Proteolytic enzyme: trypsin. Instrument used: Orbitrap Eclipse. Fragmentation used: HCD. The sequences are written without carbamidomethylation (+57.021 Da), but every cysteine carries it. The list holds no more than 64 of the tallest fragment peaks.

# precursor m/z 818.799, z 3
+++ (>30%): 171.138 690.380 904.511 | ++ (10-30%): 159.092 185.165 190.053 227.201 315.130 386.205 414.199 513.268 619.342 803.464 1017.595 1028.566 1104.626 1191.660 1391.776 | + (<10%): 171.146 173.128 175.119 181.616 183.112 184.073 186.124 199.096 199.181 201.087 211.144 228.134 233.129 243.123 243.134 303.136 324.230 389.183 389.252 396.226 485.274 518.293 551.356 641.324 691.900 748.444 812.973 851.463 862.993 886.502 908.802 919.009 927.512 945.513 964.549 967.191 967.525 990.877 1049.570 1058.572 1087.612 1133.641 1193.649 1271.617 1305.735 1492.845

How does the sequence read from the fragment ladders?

The precursor's neutral mass is 2453.375 Da, given m/z 818.799 and charge 3+.

The y-ion series, read from the C-terminus, with a start of 19.018 (water plus a proton):
y1 175.119: +156.101 = R
y3 389.252: +214.133 = possibly L/I + T
y4 518.293: +129.041 = E
y5 619.342: +101.049 = T
y6 690.380: +71.038 = A
y7 803.464: +113.084 = L/I
y8 904.511: +101.047 = T
y9 1017.595: +113.084 = L/I
y10 1104.626: +87.031 = S
y11 1191.660: +87.034 = S
y13 1391.776: +200.116 = possibly L/I + S, or T + V
Taking the last y ion from MH+ leaves 1062.61 = a gap that this step does not resolve

b series from the N-terminal end, starting value H+ (1.007):
b2 201.087: +200.080 = possibly A + E
b3 315.130: +114.043 = N
b4 414.199: +99.069 = V
b5 513.268: +99.069 = V
b6 641.324: +128.056 = Q
b8 851.463: +210.139 = possibly L/I + P
b9 964.549: +113.086 = L/I

Joining the ladders at b 964.549 and y 1391.776: 99.06 = V

Combined: (200.080 Da)NVVQ(210.139 Da)LV(200.116 Da)SSLTLATE(214.133 Da)R. These steps give only the mass of each gap. Read L as L or I.

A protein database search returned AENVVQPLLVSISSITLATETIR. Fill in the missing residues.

200.080 Da is AE, whose residues add up to 200.080.
210.139 Da is PL, whose residues add up to 210.137.
200.116 Da is SI, whose residues add up to 200.116.
214.133 Da is TI, whose residues add up to 214.132.
Total: 2453.374 Da calculated, 2453.375 Da from the precursor.

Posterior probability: 0.99
Assignments:
mz,ion
904.51,y8
690.38,y6
1191.66,y11
803.46,y7
315.13,b3
414.20,b4
619.34,y5
1104.63,y10
386.21,a4
513.27,b5
1391.78,y13
1017.60,y9
641.32,b6
175.12,y1
201.09,b2
518.29,y4
211.14,internal PL
389.25,y3
886.50,y8-H2O
186.12,y3-H2O²⁺
485.27,a5
228.13,internal VQ
324.23,internal PLL
964.55,b9
851.46,b8